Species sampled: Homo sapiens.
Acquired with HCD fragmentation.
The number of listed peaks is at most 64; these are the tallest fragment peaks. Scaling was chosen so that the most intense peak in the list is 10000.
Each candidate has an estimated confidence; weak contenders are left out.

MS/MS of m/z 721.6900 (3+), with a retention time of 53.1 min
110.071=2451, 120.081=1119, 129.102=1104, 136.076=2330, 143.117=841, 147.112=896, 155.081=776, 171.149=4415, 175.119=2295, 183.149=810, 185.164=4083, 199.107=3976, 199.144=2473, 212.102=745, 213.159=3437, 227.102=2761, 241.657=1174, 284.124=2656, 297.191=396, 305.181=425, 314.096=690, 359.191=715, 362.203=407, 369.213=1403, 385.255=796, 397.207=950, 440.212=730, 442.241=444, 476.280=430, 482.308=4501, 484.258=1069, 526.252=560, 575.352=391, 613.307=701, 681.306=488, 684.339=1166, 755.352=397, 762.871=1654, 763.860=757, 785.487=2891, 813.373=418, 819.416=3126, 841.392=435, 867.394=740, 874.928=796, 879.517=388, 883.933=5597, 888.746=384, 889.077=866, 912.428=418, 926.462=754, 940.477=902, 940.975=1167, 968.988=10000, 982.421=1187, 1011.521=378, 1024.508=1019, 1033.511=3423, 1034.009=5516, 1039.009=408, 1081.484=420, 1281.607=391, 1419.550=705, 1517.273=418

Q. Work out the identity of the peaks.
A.
| m/z | ion |
|---|---|
| 968.988 | y17++ |
| 883.933 | y15++ |
| 1034.009 | y18++ 13C |
| 199.107 | a2+ |
| 1033.511 | y18++ |
| 819.416 | y14++ |
| 227.102 | b2+ |
| 284.124 | b3+ |
| 110.071 | imm. H |
| 175.119 | y1+ |
| 762.871 | y13++ |
| 369.213 | a4+ |
| 940.975 | y16++ 13C |
| 684.339 | y6+ |
| 484.258 | y4+ |
| 1024.508 | y18-H2O++ |
| 397.207 | b4+ |
| 940.477 | y16++ |
| 874.928 | y15-H2O++ |
| 926.462 | y8+ |
| 613.307 | y5+ |
| 526.252 | b5+ |
| 813.373 | y7+ |
| 1281.607 | y11+ |

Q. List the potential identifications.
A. PEGIEISRPEELEAEATHR
Match probability: 99%
Alternative assignments: n/a

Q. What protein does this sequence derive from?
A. Dihydropyrimidinase-related protein 5 (DPYSL5, Q9BPU6), residues 213 to 231.

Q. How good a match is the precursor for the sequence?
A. Theory gives m/z 721.6941; the error is then -5.6 ppm.

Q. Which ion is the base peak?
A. The peak at m/z 968.988 is y17++: the last 17 residues (GIEISRPEELEAEATHR), charge 2+.